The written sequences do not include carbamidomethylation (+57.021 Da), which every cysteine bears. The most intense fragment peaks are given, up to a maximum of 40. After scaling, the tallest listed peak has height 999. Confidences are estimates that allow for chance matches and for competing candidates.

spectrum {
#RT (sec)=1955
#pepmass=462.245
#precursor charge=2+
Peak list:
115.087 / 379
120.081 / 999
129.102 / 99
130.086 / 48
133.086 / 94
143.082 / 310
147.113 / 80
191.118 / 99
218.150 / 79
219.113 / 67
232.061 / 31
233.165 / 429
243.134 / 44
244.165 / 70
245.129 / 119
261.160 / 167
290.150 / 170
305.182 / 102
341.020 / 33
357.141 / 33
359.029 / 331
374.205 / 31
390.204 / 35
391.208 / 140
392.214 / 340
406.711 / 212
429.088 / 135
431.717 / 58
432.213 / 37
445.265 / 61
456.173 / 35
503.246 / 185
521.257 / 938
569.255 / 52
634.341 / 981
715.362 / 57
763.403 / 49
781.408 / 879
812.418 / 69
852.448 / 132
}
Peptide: AAFLESSAK
Probability: 99%
Alternatives: none in contention
PTMs: none
Elemental formula: C41H66N10O14
Explained intensity: 83%
Cleavages seen: 8 of 8
Protein match: GTP-binding protein Rheb (RHEB, Q15382)
Location: 143-151
Precursor neutral mass: 922.475 Da
Labelled peaks:
a2 115.087
imm. F 120.081
y1-H2O 129.102
y1-NH3 130.086
b2 143.082
y1 147.113
internal AF-CO 191.118
y2 218.150
internal AF 219.113
internal FL-CO 233.165
internal LE 243.134
internal FL 261.160
b3 290.150
y3 305.182
y4-H2O 374.205
internal FLE 390.204
y7++ 391.208
y4 392.214
y5-H2O 503.246
y5 521.257
y6 634.341
y7-H2O 763.403
y7 781.408
y8 852.448

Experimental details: The biological material was derived from Homo sapiens. Peptides were fragmented with HCD.